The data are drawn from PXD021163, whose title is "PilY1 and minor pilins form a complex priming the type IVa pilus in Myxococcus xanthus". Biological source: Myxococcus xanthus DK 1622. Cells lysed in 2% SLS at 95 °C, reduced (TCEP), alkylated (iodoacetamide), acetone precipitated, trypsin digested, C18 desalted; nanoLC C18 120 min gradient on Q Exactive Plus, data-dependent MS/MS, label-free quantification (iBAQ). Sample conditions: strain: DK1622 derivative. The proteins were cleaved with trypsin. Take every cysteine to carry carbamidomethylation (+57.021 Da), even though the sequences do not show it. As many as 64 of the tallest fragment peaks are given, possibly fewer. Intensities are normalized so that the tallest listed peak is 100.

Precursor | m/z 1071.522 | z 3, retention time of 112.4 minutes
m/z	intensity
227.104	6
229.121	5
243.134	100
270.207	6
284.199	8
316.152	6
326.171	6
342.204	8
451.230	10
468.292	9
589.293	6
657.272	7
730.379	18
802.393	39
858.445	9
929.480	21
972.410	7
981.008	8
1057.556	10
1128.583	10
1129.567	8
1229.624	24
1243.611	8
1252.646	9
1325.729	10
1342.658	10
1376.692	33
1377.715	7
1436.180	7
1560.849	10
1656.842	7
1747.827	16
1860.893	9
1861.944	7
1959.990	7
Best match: LEVSTSESFSSVVLDQQFTAQAQFDHALK (probable, 90%)
Modifications: none | Backbone bonds with an ion: 13 of 28 | Species: Myxococcus xanthus
Peak assignments: 243.134 b2, 316.152 int(EVS), 342.204 b3, 468.292 y4, 730.379 y6, 858.445 y7, 929.480 y8, 1057.556 y9, 1128.583 y10, 1229.624 y11, 1376.692 y12, 1436.180 y26^2, 1747.827 y15, 1860.893 y16, 1959.990 y17